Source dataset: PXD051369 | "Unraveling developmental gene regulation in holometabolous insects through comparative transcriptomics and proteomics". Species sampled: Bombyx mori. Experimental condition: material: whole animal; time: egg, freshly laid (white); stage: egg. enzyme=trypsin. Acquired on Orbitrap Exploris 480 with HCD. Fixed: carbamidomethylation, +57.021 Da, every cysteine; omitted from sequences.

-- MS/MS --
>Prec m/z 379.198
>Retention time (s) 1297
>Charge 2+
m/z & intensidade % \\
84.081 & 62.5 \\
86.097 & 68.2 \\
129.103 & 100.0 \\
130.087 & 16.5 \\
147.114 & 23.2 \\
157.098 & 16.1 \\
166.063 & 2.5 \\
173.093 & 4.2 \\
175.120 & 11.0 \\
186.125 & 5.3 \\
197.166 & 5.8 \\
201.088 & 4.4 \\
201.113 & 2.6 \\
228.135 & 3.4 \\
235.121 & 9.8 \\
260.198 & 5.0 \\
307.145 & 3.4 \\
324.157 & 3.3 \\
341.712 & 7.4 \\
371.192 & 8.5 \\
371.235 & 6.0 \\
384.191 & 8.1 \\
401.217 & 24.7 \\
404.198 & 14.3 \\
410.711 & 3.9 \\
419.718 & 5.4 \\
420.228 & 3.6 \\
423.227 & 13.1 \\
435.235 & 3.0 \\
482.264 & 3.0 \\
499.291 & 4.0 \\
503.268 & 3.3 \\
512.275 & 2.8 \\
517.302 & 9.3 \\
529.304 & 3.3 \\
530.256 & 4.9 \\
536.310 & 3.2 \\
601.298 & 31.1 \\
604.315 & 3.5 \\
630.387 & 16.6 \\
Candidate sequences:
  GVAEPER (prob. 90%)
PTMs: none
Chemical formula: C31H52N10O12
Calculated mass: 756.3766 Da
Explained intensity: 38%
Organism: Bombyx mori
Measured neutral mass: 756.381 Da
Order not fixed by the main ion series: G1-V2, P5-E6
Explained peaks:
mz,ion
129.10,a2
157.10,b2
175.12,y1
228.14,b3
384.19,y3-17
401.22,y3
530.26,y4
601.30,y5